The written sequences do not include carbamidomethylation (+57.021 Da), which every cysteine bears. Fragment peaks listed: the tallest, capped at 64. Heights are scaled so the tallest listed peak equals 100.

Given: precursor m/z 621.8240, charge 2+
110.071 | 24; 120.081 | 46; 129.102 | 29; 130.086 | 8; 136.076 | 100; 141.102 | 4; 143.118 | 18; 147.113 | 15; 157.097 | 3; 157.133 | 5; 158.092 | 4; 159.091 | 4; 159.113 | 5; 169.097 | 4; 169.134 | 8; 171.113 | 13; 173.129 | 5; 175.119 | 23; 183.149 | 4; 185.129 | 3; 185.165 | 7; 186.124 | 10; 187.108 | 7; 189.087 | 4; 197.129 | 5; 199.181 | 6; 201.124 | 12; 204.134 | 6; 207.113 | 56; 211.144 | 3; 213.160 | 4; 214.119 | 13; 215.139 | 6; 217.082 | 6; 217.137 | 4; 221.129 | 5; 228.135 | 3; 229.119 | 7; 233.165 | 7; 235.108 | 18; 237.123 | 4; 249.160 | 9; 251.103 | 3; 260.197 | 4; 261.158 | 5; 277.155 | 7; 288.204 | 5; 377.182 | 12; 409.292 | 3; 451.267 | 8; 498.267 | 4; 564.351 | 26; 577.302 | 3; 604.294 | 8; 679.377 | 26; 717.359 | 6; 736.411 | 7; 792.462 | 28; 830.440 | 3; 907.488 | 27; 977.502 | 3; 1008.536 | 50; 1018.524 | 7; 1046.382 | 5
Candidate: AYTDLDLYLR, probability 0.99
Modified residues: none
Elemental formula: C57H87N13O18
Calculated monoisotopic mass: 1241.6292 Da
Precursor mass error: +3.4 ppm
Matched intensity: 54%
Backbone bonds with an ion: 8 of 9
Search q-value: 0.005
Precursor neutral mass: 1241.633 Da
Termini: one end was not made by the enzyme
Fragment ions:
- 175.119: y1
- 288.204: y2
- 451.267: y3
- 564.351: y4
- 679.377: y5
- 792.462: y6
- 907.488: y7
- 1008.536: y8
- 235.108: b2
- 158.092: y1-NH3
- 577.302: y9-H2O++
- 207.113: a2
- 189.087: TD-CO internal
- 201.124: DL-CO internal
- 217.082: TD internal
- 229.119: DL internal
- 249.160: LY-CO internal
- 277.155: LY internal
- 136.076: immonium Y

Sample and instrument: The proteins underwent trypsin digestion. Instrument: Orbitrap Exploris 480 (fragmentation by HCD).